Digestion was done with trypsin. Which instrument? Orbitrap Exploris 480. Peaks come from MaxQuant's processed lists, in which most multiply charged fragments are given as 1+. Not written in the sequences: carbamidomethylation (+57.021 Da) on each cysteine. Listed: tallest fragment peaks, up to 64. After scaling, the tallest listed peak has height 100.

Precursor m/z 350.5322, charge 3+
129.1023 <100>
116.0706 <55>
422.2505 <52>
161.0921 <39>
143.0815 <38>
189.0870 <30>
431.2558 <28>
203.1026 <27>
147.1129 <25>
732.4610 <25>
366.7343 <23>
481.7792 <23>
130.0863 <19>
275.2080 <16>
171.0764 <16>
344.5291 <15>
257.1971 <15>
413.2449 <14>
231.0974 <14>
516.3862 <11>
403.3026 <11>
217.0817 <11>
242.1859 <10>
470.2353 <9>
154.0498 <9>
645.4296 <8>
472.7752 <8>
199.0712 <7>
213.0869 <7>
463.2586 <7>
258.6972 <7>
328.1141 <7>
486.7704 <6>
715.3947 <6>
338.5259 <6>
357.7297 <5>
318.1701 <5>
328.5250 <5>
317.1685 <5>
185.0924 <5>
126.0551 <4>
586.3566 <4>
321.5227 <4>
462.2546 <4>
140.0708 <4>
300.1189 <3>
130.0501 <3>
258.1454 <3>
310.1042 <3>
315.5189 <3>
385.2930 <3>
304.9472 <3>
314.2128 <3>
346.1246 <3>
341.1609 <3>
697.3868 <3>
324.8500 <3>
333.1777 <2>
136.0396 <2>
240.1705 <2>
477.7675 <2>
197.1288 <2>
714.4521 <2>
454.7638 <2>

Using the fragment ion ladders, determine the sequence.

The precursor appears at m/z 350.5322 with charge 3+; its neutral mass is 1048.575 Da.

y series | from C-terminus | start H2O + H+ (19.018):
y1 147.1129: +128.0951 = K
y2 275.2080: +128.0951 = K
y3 403.3026: +128.0946 = K
y4 516.3862: +113.0836 = L/I
y5 645.4296: +129.0434 = E
y6 732.4610: +87.0314 = S
Delta (MH+ - last y): 317.12 = a gap that may be M + W (this step gives no order)

From these steps alone: {317.12}SELKKK. Mass does not tell L from I, so L stands for either.

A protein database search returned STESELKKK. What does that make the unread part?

STE accounts for the 317.12 gap (calc. 317.122).
The whole peptide comes to 1048.576 Da, against 1048.575 measured.

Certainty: secure, 99%
Fragment assignments:
| m/z | ion |
|---|---|
| 129.1023 | y(1)-H2O |
| 130.0863 | y(1)-NH3 |
| 147.1129 | y(1) |
| 161.0921 | a(2) |
| 171.0764 | b(2)-H2O |
| 189.0870 | b(2) |
| 199.0712 | int(ES-H2O) |
| 203.1026 | int(TE-CO) |
| 213.0869 | int(TE-H2O) |
| 217.0817 | int(ES) |
| 231.0974 | int(TE) |
| 242.1859 | int(LK) |
| 257.1971 | y(2)-H2O |
| 258.6972 | y(4)++ |
| 275.2080 | y(2) |
| 300.1189 | b(3)-H2O |
| 314.2128 | y(5)-H2O++ |
| 321.5227 | y(8)+++ |
| 328.1141 | int(ESE-H2O) |
| 344.5291 | parent-H2O+++ |
| 346.1246 | int(ESE) |
| 357.7297 | y(6)-H2O++ |
| 366.7343 | y(6)++ |
| 385.2930 | y(3)-H2O |
| 403.3026 | y(3) |
| 422.2505 | y(7)-H2O++ |
| 431.2558 | y(7)++ |
| 472.7752 | y(8)-H2O++ |
| 481.7792 | y(8)++ |
| 516.3862 | y(4) |
| 645.4296 | y(5) |
| 714.4521 | y(6)-H2O |
| 732.4610 | y(6) |